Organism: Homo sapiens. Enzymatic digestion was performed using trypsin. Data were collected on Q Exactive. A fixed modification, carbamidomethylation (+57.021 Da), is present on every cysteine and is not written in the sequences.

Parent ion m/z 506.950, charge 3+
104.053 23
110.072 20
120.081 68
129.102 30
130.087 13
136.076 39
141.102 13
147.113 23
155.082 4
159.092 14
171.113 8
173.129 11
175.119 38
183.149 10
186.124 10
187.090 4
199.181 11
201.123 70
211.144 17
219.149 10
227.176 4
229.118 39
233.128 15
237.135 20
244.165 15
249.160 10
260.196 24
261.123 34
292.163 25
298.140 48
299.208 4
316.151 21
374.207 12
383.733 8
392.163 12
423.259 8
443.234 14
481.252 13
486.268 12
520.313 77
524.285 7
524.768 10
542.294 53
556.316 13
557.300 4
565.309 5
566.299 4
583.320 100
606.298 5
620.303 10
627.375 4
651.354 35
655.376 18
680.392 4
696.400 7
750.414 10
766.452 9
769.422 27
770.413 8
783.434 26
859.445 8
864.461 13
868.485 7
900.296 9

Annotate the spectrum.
{"147.11": "y1 +K", "260.20": "y2 +I", "423.26": "y3 +Y", "520.31": "y4 +P", "651.35": "y5 +M", "750.41": "y6 +V", "864.46": "y7 +N", "299.21": "b3 +KAV", "542.29": "b6 +DAG", "655.38": "b7 +L", "769.42": "b8 +N", "868.49": "b9 +V", "129.10": "y1-H2O", "130.09": "y1-NH3", "141.10": "b3-H2O^2", "524.29": "b6-H2O", "374.21": "int. PYI", "392.16": "int. MPY", "104.05": "imm(M)", "136.08": "imm(Y)"}

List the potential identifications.
KAVDAGLNVMPYIK (0.99)

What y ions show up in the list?
y1, y2, y3, y4, y5, y6 and y7.

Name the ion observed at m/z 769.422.
m/z 769.422 is b8: the first 8 residues (KAVDAGLN), charge 1+.